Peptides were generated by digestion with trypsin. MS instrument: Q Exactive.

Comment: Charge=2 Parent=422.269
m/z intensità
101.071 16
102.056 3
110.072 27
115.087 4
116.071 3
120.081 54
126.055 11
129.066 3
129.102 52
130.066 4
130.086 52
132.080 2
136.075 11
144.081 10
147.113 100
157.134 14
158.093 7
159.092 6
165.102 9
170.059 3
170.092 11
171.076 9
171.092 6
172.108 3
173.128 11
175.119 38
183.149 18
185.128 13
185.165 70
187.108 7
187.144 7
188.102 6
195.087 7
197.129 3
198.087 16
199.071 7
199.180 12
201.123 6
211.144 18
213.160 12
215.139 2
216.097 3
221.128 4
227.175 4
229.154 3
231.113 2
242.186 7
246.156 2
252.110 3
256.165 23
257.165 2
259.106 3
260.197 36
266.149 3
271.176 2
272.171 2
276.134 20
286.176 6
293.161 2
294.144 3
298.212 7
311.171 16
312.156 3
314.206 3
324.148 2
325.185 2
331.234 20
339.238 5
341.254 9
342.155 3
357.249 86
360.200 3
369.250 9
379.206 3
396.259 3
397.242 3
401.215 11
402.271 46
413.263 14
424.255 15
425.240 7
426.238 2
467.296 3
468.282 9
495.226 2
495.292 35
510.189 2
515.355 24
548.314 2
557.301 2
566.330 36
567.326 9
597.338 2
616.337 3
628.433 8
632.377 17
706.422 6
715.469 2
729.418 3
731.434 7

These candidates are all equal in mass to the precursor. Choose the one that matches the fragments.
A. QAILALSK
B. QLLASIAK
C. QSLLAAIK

Choice C, QSLLAAIK.

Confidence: almost certain
Matched peaks: {"147.113": "y1", "130.086": "y1-17", "129.102": "y1-18", "402.271": "y4", "260.197": "y2", "566.330": "b6-18", "495.292": "b5-18", "515.355": "y5", "256.165": "int LAA", "331.234": "y3", "198.087": "b2-18", "311.171": "b3-18", "101.071": "a1", "424.255": "b4-18", "413.263": "parent-18(2+)", "369.250": "int LLAA", "628.433": "y6", "242.186": "y2-18", "425.240": "b4-17", "199.071": "b2-17", "298.212": "int LLA", "188.102": "a2", "216.097": "b2", "312.156": "b3-17", "314.206": "y3-17", "715.469": "y7"}